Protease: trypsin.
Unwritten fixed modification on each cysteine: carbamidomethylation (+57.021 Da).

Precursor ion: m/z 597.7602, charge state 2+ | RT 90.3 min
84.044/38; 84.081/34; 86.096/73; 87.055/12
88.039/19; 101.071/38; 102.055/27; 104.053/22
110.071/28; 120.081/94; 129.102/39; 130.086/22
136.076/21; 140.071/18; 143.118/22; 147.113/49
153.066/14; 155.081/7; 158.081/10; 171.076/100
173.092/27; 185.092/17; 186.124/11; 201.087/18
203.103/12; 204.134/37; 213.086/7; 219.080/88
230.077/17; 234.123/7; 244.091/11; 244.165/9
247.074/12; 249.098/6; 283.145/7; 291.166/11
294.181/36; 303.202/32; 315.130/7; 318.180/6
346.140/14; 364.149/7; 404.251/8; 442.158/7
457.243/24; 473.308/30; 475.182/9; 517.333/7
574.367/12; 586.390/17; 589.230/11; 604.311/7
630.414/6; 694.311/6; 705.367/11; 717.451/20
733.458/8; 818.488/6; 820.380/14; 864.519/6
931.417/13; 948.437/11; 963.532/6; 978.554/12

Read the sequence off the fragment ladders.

For precursor m/z 597.7602 and charge 2+: neutral mass 1193.506 Da.

y ions read from the C-terminal end; the starting point is water plus a proton (19.018):
y1 147.113: +128.095 = K
y2 294.181: +147.068 = F
y3 457.243: +163.062 = Y
y4 604.311: +147.068 = F
y5 705.367: +101.056 = T
y6 820.380: +115.013 = D
y7 948.437: +128.057 = Q
Spacing between the final y ion and MH+: 246.08 = a mass that would fit D + M

What the steps support is [gap 246.08]QDTFYFK; they leave the rest open.

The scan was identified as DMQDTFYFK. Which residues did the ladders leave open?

Gap 246.08 -> DM (246.067)
The whole peptide comes to 1193.506 Da, against 1193.506 measured.

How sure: very strong, 99%
Fragment annotation:
147.113,y(1)
294.181,y(2)
457.243,y(3)
604.311,y(4)
705.367,y(5)
820.380,y(6)
948.437,y(7)
247.074,b(2)
129.102,y(1)-H2O
130.086,y(1)-NH3
931.417,y(7)-NH3
88.039,a(1)
219.080,a(2)
346.140,int. DTF-H2O
364.149,int. DTF
84.044,Q-NH3 immonium
84.081,K-NH3 immonium
101.071,Q immonium
104.053,M immonium
120.081,F immonium
136.076,Y immonium